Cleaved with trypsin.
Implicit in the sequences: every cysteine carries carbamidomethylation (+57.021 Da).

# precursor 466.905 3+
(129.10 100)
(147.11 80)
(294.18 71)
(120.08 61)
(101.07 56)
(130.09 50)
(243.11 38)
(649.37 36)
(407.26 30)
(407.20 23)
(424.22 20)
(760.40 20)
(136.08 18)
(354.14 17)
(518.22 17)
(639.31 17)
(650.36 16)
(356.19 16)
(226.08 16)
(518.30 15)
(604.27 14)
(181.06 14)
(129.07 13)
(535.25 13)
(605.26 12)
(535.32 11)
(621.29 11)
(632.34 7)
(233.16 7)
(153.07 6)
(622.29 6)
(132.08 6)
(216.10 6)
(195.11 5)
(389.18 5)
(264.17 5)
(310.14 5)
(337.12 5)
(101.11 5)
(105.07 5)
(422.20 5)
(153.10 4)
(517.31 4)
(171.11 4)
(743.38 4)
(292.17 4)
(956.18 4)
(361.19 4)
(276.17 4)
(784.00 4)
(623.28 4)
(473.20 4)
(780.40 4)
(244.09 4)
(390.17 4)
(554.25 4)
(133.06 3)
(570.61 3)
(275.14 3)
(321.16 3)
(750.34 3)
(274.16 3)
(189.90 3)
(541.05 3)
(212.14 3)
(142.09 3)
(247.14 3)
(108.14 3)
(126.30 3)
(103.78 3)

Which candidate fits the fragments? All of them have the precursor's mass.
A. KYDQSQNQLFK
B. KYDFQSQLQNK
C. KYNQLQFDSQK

A
Matched b and y ions stand at 10 for A, 5 for B and 2 for C.

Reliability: 0.99
Fragment annotation:
ion	m/z
Q immonium	101.07
a1	101.11
F immonium	120.08
y1-H2O	129.10
y1-NH3	130.09
Y immonium	136.08
y1	147.11
int(QS)	216.10
int(QN)	243.11
int(DQ)	244.09
a2	264.17
b2-H2O	274.16
b2-NH3	275.14
y2-H2O	276.17
b2	292.17
y2	294.18
int(NQL)	356.19
b3-H2O	389.18
b3-NH3	390.17
b3	407.20
y3	407.26
y7-NH3++	424.22
y4-H2O	517.31
b4-NH3	518.22
y4-NH3	518.30
b4	535.25
y4	535.32
b5-H2O	604.27
b5-NH3	605.26
b5	622.29
y5-NH3	632.34
y5	649.37
b6	750.34
y6-NH3	760.40